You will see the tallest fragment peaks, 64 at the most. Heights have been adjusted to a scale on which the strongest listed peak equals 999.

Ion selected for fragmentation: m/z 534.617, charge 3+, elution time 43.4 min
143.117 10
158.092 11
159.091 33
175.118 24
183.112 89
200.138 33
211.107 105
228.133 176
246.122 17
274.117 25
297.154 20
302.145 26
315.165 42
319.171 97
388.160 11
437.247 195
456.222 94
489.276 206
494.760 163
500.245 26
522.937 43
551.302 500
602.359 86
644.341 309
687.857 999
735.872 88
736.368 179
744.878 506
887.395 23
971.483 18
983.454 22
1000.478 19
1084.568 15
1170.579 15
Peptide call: LNSWLDRDLGISGR 99%
Mods: none
Molecular formula: C69H112N22O22
Calculated monoisotopic mass: 1600.8322 Da
Matched intensity: 94%
Cleavages seen: 11 of 13
Protein: Probable M18 family aminopeptidase 2 (apeB, I7FLC6)
Protein's organism: Mycolicibacterium smegmatis
Specificity: one end was not made by the enzyme
Fragment ions:
- y12^2, 687.86
- y13^2, 744.88
- y10^2, 551.30
- y11^2, 644.34
- y5, 489.28
- y8^2, 437.25
- y13-NH3^2, 736.37
- b2, 228.13
- y9^2, 494.76
- b2-NH3, 211.11
- y3, 319.17
- y13-H2O^2, 735.87
- y6, 602.36
- b3, 315.17
- W immonium, 159.09
- a2, 200.14
- internal LDRD, 500.25
- y3-NH3, 302.15
- internal SW, 274.12
- y1, 175.12
- b8-NH3, 983.45
- b3-H2O, 297.15
- b8, 1000.48
- y9-NH3, 971.48
- internal SW-CO, 246.12
- y10-NH3, 1084.57
- b10, 1170.58
- internal NSW, 388.16
- y1-NH3, 158.09

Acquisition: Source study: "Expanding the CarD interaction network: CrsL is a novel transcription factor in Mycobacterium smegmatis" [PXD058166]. Derived from Mycolicibacterium smegmatis. Proteins were cut into peptides with trypsin. Fragmentation was carried out by HCD, with Orbitrap Fusion Lumos as the instrument.